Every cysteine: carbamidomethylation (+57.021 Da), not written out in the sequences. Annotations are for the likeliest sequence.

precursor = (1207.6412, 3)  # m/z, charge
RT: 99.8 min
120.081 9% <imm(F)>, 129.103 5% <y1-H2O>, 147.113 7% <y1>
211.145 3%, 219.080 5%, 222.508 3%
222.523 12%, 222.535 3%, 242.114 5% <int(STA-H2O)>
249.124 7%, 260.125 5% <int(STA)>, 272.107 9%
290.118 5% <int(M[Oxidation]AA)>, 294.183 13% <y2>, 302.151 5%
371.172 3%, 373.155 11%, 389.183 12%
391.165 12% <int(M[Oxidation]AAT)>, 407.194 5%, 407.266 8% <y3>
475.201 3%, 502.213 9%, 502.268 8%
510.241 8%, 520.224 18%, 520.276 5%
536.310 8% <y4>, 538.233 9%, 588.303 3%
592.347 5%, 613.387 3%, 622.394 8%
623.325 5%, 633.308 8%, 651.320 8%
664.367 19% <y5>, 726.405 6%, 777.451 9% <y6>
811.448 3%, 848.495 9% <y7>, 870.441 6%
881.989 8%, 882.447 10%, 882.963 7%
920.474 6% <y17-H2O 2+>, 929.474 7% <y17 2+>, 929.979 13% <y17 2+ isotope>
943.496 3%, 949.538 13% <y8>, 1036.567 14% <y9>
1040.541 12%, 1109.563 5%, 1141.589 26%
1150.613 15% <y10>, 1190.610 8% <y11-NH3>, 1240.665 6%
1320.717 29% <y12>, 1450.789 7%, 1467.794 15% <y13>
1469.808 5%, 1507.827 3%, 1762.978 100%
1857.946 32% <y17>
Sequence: NNVKTAVCDIPPRGLKM[Oxidation]AATFIGNSTAIQELFK
Confidence: highly likely, 90%
Modifications: oxidation on M17
Elemental formula: C159H262N44O48S2
Mass error: +4.5 ppm
Intensity explained: 41%
Backbone bonds with an ion: 13 of 32
Precursor neutral mass: 3619.902 Da
Order not shown by the fragments: N1-K16, M17-T20, I22-G23

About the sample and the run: The sample was obtained from Homo sapiens. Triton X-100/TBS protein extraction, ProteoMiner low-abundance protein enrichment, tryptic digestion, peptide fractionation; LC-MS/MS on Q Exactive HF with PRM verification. Experimental condition: material: bladder tissue; method: LC-MS/MS, Q Exactive HF. The fragmentation method was HCD.